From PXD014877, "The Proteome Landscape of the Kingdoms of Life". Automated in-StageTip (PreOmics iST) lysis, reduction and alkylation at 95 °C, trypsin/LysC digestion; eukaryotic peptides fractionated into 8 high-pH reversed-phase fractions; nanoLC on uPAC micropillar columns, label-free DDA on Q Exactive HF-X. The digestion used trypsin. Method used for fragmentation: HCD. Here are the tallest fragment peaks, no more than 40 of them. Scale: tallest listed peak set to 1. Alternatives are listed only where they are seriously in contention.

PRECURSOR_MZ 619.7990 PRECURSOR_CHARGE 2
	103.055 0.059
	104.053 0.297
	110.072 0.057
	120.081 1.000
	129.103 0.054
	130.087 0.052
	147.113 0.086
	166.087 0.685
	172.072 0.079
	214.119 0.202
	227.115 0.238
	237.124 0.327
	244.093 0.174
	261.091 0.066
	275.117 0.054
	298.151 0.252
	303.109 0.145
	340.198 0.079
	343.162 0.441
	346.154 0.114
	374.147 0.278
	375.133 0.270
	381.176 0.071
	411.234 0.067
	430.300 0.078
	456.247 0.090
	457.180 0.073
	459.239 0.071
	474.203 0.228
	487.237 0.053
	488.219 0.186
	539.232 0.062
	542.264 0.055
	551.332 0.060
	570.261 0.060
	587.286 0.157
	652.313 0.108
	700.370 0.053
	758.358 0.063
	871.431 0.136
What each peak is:
166.087 → y1
237.124 → y2
539.232 → y6
652.313 → y7
214.119 → b2
343.162 → b3
474.203 → b4
587.286 → b5
700.370 → b6
871.431 → b9
457.180 → b4-NH3
570.261 → b5-NH3
172.072 → internal-GGG
244.093 → internal-NE
261.091 → internal-EM
375.133 → internal-NEM
488.219 → internal-NEMI
104.053 → immonium M
120.081 → immonium F
ID: VNEMIIGGGMAF (99%)
Modified residues: none
Calculated mass: 1237.5835 Da
Mass error: -0.1 ppm
Explained intensity: 69%
Bond coverage: 8 of 11
Termini: one end was not made by the enzyme